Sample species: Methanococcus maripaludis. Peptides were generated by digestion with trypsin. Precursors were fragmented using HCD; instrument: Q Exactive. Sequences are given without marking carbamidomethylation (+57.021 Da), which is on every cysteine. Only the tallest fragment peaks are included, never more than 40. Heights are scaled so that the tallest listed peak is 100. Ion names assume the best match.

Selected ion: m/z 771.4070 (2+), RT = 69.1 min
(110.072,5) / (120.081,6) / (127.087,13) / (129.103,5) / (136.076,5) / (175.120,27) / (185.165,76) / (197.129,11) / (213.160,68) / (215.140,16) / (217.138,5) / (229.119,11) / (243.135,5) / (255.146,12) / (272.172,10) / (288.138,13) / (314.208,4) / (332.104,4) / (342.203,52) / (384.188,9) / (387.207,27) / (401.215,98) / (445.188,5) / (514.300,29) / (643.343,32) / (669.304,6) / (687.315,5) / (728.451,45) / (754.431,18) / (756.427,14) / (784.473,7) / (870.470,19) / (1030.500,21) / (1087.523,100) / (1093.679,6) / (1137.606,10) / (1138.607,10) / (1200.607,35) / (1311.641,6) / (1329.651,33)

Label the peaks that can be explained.
175.120	y1 +R
401.215	y3 +PE
514.300	y4 +I
643.343	y5 +E
756.427	y6 +I
870.470	y7 +N
1030.500	y8 +C
1087.523	y9 +G
1200.607	y10 +I
1329.651	y11 +E
213.160	b2 +LV
342.203	b3 +E
384.188	y3-NH3
1311.641	y11-H2O
185.165	a2
314.208	a3
215.140	int(EI-CO)
229.119	int(VE)
243.135	int(EI)
332.104	int(GCN)
445.188	int(IGCN)

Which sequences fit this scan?
LVEIGCNIEIPER, probability 99%

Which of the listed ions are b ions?
b2 and b3.